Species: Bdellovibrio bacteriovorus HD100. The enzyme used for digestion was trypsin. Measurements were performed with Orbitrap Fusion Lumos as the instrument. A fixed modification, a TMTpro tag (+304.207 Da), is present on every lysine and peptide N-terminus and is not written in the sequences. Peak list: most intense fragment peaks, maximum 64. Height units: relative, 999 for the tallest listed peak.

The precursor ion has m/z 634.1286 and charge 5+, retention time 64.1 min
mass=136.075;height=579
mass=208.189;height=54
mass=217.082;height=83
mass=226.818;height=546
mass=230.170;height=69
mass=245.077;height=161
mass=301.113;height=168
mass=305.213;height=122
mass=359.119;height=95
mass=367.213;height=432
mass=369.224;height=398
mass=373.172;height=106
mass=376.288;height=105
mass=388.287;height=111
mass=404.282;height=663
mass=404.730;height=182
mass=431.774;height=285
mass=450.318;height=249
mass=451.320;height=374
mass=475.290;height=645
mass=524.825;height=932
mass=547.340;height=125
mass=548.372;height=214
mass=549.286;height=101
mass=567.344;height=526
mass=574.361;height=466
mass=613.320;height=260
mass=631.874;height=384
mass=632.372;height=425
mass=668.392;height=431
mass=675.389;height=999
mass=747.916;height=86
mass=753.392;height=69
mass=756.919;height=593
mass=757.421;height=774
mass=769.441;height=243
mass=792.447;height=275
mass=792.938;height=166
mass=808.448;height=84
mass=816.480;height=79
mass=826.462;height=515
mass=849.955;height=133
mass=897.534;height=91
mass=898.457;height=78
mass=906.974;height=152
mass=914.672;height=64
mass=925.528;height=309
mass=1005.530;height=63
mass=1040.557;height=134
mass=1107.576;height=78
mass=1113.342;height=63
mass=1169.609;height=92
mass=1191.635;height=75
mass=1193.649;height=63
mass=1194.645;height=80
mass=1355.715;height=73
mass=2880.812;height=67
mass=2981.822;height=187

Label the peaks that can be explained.
y1+ (451.320), y2+ (548.372), y5++ (431.774), y6++ (475.290), y7++ (524.825), y8++ (574.361), y9++ (631.874), y10++ (675.389), y11++ (756.919), y13++ (849.955), y14++ (906.974), b1+ (404.282), b2+ (567.344), b3+ (668.392), b4+ (769.441), b5+ (826.462), b6+ (925.528), b7+ (1040.557), b8+ (1169.609), y11-H2O++ (747.916), y14-NH3++ (898.457), b5-H2O+ (808.448), a1+ (376.288), a6+ (897.534), internal DE-CO (217.082), internal DE (245.077), internal AND (301.113), internal DEN (359.119), internal TGVD (373.172), immonium Y (136.075), whole tag (305.213), y9++ isotope (632.372), y11++ isotope (757.421)

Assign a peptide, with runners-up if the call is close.
VYTTGVDENANDAYSDVVSGTRPK
Probability: 99%

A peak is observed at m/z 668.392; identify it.
The ion at m/z 668.392 is b3+, corresponding to the first 3 residues (VYT), charge 1+.